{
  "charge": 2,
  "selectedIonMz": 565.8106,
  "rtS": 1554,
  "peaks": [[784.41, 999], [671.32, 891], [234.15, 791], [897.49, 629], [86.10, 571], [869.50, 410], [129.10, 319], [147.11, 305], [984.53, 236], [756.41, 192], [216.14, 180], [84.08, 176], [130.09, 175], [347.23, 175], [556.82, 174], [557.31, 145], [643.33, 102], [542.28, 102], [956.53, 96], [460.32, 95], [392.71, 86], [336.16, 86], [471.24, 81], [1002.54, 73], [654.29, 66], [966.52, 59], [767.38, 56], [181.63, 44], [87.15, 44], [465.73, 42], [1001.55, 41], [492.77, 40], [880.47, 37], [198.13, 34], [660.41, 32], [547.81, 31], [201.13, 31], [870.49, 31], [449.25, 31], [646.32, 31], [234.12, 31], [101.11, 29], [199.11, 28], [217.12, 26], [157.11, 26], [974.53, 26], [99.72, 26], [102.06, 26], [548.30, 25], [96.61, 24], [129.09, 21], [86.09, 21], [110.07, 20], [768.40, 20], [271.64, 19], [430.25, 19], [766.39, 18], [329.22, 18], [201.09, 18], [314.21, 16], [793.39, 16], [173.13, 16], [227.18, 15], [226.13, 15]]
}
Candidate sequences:
  RNAEAELLSK | 99%
Modified residues: none; Chemical formula: C47H83N15O17; Monoisotopic mass: 1129.6091 Da; Matched intensity: 92%; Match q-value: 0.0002
Marked peaks: {"imm K-NH3": 84.08, "imm L/I": 86.10, "imm K": 101.11, "imm E": 102.06, "y1-H2O": 129.10, "y1-NH3": 130.09, "y1": 147.11, "internal LS-CO": 173.13, "internal AE": 201.09, "internal LS": 201.13, "y2-H2O": 216.14, "y2-NH3": 217.12, "internal LL": 227.18, "y2": 234.15, "b5(2+)": 271.64, "internal LLS": 314.21, "y3-H2O": 329.22, "b6(2+)": 336.16, "y3": 347.23, "b7(2+)": 392.71, "b8(2+)": 449.25, "y4": 460.32, "b4": 471.24, "b9(2+)": 492.77, "b5": 542.28, "precursor-H2O(2+)": 556.82, "precursor-NH3(2+)": 557.31, "a6": 643.33, "b6-NH3": 654.29, "y6": 660.41, "b6": 671.32, "a7": 756.41, "b7-H2O": 766.39, "b7-NH3": 767.38, "b7": 784.41, "a8": 869.50, "b8-NH3": 880.47, "b8": 897.49, "a9": 956.53, "b9-H2O": 966.52, "y9": 974.53, "b9": 984.53}

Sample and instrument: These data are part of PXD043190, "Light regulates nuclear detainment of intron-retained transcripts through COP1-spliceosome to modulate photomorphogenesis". Taxonomy: Arabidopsis thaliana. Digestion protease: trypsin. Measured on Orbitrap Fusion (HCD).